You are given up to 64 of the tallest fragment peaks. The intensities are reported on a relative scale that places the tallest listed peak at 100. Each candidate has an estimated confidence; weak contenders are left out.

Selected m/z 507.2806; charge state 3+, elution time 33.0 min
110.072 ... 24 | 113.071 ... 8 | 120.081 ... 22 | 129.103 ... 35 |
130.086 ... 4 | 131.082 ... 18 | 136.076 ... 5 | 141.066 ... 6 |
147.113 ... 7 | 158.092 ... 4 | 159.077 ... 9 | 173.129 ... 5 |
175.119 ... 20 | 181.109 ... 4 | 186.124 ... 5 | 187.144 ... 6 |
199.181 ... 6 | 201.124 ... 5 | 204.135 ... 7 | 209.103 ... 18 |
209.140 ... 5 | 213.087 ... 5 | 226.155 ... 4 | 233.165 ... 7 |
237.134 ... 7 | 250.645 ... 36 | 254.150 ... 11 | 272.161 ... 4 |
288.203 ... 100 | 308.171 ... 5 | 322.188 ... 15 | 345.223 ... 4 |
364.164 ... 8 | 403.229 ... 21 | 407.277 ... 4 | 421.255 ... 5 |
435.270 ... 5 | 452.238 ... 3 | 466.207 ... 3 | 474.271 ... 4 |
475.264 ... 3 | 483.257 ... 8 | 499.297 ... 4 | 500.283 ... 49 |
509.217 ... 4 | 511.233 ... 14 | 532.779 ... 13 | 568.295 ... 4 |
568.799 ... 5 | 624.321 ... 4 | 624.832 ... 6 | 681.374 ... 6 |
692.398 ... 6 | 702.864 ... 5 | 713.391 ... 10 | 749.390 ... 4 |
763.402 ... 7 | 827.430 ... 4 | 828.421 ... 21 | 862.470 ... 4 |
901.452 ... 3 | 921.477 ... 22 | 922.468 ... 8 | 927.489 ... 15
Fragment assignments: {"110.07": "imm(H)", "131.08": "a2", "141.07": "b2-H2O", "158.09": "y1-NH3", "159.08": "b2", "175.12": "y1", "181.11": "internal-AH-CO", "209.10": "internal-AH", "209.14": "internal-HV-CO", "213.09": "internal-PN(deam)", "237.13": "internal-HV", "250.65": "y4^2", "254.15": "b3-H2O", "272.16": "b3", "288.20": "y2", "308.17": "internal-AHV", "322.19": "internal-LAH", "403.23": "y3", "421.26": "internal-LAHV", "435.27": "internal-ILAH", "452.24": "b10-H2O^2", "483.26": "y4-NH3", "500.28": "y4", "532.78": "y10^2", "568.30": "y11^2", "568.80": "y11^2 M+1", "624.83": "y12^2", "681.37": "y13^2", "713.39": "y7", "828.42": "y8", "921.48": "b10", "927.49": "y9"}
Ranking:
#1 GTILAHVDGGVPN(deam)LR - almost certain, 99%
Monoisotopic mass: 1518.8154 Da | Backbone bonds with an ion: 12 of 14 | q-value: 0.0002 | From protein: Glucose-6-phosphate isomerase (pgi, B0MH85) | Organism: Anaerostipes caccae | Order not shown by the fragments: G1-T2

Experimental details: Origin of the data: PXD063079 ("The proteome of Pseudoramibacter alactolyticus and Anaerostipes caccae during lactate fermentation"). The study's record names Anaerostipes caccae and Pseudoramibacter alactolyticus. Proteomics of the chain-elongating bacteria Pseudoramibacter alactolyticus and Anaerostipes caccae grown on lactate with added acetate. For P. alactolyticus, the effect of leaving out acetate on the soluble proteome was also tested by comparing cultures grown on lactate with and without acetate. Experimental condition: material: cells; time: mid-exponential phase. Digest: trypsin. Mass spectrometer Q Exactive, fragmentation HCD.